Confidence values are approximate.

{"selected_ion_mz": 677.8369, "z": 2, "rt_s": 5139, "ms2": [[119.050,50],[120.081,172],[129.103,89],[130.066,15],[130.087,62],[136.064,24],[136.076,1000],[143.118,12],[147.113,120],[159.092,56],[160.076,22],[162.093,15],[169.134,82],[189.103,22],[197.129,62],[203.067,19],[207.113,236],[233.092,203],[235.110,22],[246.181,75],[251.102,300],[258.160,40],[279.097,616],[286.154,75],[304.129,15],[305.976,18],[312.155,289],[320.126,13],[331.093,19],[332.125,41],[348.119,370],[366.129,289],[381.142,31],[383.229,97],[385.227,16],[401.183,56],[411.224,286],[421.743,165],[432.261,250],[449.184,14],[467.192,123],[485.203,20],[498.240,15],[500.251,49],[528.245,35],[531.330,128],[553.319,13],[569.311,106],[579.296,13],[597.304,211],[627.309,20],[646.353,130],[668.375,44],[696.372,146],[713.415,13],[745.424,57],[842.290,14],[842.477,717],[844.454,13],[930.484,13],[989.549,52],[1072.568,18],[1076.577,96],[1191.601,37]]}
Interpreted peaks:
y1 +K	147.113
y2 +V	246.181
y3 +W	432.261
y4 +V	531.330
y5 +D	646.353
y6 +V	745.424
y7 +P	842.477
y7(2+)	421.743
y8 +F	989.549
y9 +S	1076.577
y10 +D	1191.601
b2 +YD	279.097
b3 +S	366.129
y1-H2O	129.103
y1-NH3	130.087
b3-H2O	348.119
a2	251.102
int. PV-CO	169.134
int. PV	197.129
int. DS	203.067
int. VW-CO	258.160
int. VW	286.154
int. PVD	312.155
int. VWV	385.227
int. DVW	401.183
int. PVDV	411.224
int. VDVW	500.251
int. PVDVW	597.304
int. PVDVWV	696.372
Imm-F	120.081
Imm-Y	136.076
Imm-W	159.092
ID: YDSFPVDVWVK
Probability: 99%
Also possible: none
Elemental formula: C66H91N13O18; Theoretical neutral mass: 1353.6605 Da; Protein match: DNA-(apurinic or apyrimidinic site) lyase (CD630_01910, Q18CT2); Protein positions: 234-244; Species: Clostridioides difficile; Observed mass: 1353.659 Da

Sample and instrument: Species sampled: Clostridioides difficile 630. Sample conditions: strain: 630; material: spores; extract: total spore proteins, urea 8 M. Protease: trypsin. Instrument and fragmentation method: Q Exactive HF, HCD.